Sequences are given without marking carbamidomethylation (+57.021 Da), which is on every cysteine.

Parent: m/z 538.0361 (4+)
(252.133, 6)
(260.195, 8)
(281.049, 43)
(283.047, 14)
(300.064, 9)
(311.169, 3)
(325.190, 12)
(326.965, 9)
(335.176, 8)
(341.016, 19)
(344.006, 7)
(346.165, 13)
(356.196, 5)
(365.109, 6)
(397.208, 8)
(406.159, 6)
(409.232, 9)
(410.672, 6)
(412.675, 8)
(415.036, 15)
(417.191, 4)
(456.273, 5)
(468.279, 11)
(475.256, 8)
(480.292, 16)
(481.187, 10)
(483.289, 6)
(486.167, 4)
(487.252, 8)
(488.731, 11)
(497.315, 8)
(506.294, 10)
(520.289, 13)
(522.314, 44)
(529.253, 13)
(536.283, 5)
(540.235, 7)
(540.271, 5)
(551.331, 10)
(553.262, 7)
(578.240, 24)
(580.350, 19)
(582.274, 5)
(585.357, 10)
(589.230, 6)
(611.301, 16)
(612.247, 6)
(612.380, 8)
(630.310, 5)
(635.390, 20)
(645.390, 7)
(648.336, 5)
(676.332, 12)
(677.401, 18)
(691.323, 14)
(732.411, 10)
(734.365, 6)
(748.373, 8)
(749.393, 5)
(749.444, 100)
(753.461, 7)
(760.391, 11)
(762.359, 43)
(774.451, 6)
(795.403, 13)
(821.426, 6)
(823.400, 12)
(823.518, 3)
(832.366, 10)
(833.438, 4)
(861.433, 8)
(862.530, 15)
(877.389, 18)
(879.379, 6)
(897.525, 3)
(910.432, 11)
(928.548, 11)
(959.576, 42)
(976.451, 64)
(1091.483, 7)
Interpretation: VDPMHPDLAVDPLNILRPH
P(correct): 90%
Lower-ranked matches: none found
Mods: none
Elemental formula: C96H153N27O27S
Precursor error: +0.1 ppm
Share of listed intensity explained: 41%
Bonds covered: 7 of 18
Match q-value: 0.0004
Source protein: Carbon catabolite repressor protein 4 homolog 2 (CCR4-2, Q9M2F8)
Observed mass: 2148.115 Da
Marked peaks:
ion	m/z
y3	409.232
y4	522.314
y5	635.390
y6	749.444
y7	862.530
y8	959.576
y8 2+	480.292
b9	976.451
b9 2+	488.731
y6-NH3	732.411
b10-H2O 2+	529.253
internal PDLA	397.208
internal DPMH	481.187
internal NILR	497.315
internal PMHPD	578.240
internal PDLAVD	611.301
internal PMHPDL	691.323

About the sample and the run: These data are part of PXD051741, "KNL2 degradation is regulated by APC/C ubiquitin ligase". The sample derives from Arabidopsis thaliana. Recorded for this sample: extract: IgG bead affinity purification, in-gel tryptic digest. Peptides were generated by digestion with trypsin. The instrument used was maXis.